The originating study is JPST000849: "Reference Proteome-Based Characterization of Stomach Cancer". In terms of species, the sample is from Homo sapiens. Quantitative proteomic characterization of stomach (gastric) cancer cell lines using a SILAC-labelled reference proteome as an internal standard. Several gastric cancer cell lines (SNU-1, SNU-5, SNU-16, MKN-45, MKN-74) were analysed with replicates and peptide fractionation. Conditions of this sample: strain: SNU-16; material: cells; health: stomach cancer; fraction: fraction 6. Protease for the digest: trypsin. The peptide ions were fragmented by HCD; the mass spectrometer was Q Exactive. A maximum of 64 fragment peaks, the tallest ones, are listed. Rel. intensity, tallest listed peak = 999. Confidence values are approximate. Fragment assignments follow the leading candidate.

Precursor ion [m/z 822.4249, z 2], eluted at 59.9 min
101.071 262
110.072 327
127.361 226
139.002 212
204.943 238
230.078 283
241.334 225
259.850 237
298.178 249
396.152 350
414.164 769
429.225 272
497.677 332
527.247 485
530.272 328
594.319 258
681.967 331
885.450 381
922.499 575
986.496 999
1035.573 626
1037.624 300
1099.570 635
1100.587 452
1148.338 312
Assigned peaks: 429.225 = y3 | 530.272 = y4 | 885.450 = y7 | 1099.570 = y9 | 230.078 = b2 | 986.496 = b9 | 922.499 = y8-CH4SO | 414.164 = b4-H2O | 527.247 = b5-H2O | 101.071 = imm. Q
ID: DNTTLLTQVQTTM(+15.99)R(+6.02)
Confidence: probable
Close rivals: none in contention
Modified residues: oxidation on M13 and a heavy SILAC label on R14
Formula: C60[13C]6H116N20O26S
Error: +3.7 ppm
Intensity explained: 52%
Bonds covered: 6 of 13
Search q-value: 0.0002
Protein match: Dynactin subunit 2 (DCTN2, Q13561)
Location: 366-379
Precursor neutral mass: 1642.835 Da